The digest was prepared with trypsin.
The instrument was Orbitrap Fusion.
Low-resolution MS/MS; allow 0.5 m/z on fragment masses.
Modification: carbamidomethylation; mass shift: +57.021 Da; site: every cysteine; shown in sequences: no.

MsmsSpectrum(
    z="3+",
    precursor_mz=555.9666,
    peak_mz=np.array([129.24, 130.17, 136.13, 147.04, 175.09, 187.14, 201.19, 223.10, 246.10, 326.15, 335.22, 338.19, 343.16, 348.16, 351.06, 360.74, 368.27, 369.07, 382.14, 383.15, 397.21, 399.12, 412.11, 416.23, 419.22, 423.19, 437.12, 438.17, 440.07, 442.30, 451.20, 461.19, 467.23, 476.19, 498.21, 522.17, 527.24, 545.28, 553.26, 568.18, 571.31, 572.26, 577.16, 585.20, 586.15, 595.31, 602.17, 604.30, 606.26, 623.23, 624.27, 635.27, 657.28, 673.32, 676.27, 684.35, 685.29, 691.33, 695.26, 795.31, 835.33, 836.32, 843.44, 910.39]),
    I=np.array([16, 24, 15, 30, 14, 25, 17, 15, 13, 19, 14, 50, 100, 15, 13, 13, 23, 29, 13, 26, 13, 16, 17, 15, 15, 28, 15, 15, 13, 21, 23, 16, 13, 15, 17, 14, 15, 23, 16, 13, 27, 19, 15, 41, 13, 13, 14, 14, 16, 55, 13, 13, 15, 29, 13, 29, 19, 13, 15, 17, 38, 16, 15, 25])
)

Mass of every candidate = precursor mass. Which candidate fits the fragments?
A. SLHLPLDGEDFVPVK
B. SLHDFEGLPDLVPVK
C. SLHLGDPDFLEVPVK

C

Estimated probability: 0.99
Ion assignments:
* 343.16 = y3
* 623.23 = b6
* 338.19 = b3
* 835.33 = b8
* 147.04 = y1
* 684.35 = y6
* 423.19 = a4
* 571.31 = y5
* 451.20 = b4
* 442.30 = y4
* 326.15 = y3-17
* 836.32 = b8 M+1
* 553.26 = y5-18
* 416.23 = y7^2+
* 522.17 = y9^2+
* 246.10 = y2
* 360.74 = b7^2+
* 595.31 = a6
* 624.27 = b6 M+1